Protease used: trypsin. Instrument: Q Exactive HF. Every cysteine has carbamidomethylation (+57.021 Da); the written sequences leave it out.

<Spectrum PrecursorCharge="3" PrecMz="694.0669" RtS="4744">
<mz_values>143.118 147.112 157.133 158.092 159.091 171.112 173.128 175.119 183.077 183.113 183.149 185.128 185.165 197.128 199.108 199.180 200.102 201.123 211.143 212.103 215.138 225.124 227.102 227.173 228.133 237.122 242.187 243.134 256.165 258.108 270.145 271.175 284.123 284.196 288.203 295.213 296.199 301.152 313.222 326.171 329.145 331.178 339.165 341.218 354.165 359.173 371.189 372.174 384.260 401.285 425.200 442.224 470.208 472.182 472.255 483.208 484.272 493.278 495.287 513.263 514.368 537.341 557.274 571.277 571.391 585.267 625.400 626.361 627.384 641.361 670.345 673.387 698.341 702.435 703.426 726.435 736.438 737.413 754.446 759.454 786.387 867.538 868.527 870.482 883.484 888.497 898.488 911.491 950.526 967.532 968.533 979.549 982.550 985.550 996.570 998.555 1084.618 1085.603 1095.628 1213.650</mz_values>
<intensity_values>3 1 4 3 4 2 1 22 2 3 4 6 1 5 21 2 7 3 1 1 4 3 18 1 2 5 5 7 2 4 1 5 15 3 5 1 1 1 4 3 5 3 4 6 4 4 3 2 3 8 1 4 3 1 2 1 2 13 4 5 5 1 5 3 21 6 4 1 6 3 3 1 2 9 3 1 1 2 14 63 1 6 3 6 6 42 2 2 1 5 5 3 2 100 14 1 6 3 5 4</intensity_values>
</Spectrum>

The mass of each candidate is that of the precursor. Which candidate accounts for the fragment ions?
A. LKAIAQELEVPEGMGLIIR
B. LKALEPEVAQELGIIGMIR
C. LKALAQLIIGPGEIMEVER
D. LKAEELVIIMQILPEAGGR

Best fit: A

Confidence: firm
What each peak is: int GL-CO (143.118); int AI-CO (157.133); y1-NH3 (158.092); int GL (171.112); y1 (175.119); int AI (185.128); int VP (197.128); int PE-CO (199.108); int LI-CO (199.180); int AQ (200.102); int EL-CO (215.138); int EL-H2O (225.124); int PE (227.102); int LI (227.173); b2 (242.187); int EL (243.134); int AIA (256.165); int QE (258.108); y2-NH3 (271.175); int PEG (284.123); int GLI (284.196); y2 (288.203); b3-H2O (295.213); b3-NH3 (296.199); b3 (313.222); int EVP (326.171); int AQE (329.145); int ELE-H2O (354.165); int GMGL (359.173); int QEL (371.189); int ELE (372.174); y3-NH3 (384.260); y3 (401.285); int PEGMG (472.182); y9-H2O^2 (484.272); y9^2 (493.278); y4 (514.368); y5 (571.391); int PEGMGL (585.267); b6 (625.400); y6 (702.435); b7-H2O (736.438); b7-NH3 (737.413); b7 (754.446); y7 (759.454); b8 (867.538); y8-H2O (870.482); y8 (888.497); y17-NH3^2 (911.491); y9-H2O (967.532); y9-NH3 (968.533); b9-NH3 (979.549); y9 (985.550); b9 (996.570); y10 (1084.618); b10 (1095.628); y11 (1213.650)